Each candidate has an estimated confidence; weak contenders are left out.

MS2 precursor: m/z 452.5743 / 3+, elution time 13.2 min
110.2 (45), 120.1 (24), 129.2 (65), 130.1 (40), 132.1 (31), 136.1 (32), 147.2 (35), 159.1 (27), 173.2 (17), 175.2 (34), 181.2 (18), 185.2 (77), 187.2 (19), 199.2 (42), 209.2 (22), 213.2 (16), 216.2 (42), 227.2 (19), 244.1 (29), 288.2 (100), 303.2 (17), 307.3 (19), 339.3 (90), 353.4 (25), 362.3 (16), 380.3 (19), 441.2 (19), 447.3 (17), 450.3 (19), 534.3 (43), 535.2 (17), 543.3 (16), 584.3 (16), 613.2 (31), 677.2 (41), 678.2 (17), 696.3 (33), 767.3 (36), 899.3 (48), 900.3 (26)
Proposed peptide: KELHNTVMDLR
Estimated confidence: 0.99
Runners-up: none in contention
Modified residues: none
Theoretical neutral mass: 1354.7027 Da
Precursor mass error: -1.2 ppm
Backbone bonds with an ion: 4 of 10
Source protein: Protein claret segregational (ncd, P20480)
Stretches of unproven order: K1-T6, M8-D9
Marked peaks: {"imm(H)": 110.2, "y1": 175.2, "y2": 288.2, "b6-18^2 or b3-18": 353.4, "b6^2": 362.3, "y4": 534.3, "y4+i": 535.2}

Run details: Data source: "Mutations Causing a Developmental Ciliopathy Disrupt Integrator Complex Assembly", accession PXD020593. Species in the dataset: Drosophila melanogaster and Homo sapiens. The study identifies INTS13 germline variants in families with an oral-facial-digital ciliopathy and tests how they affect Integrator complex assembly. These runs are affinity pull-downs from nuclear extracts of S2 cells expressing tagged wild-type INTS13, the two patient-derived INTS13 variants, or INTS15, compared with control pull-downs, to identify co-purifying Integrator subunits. The digest was prepared with trypsin. Acquisition instrument: Orbitrap Fusion. MS2 resolution: low (0.5 m/z tolerance).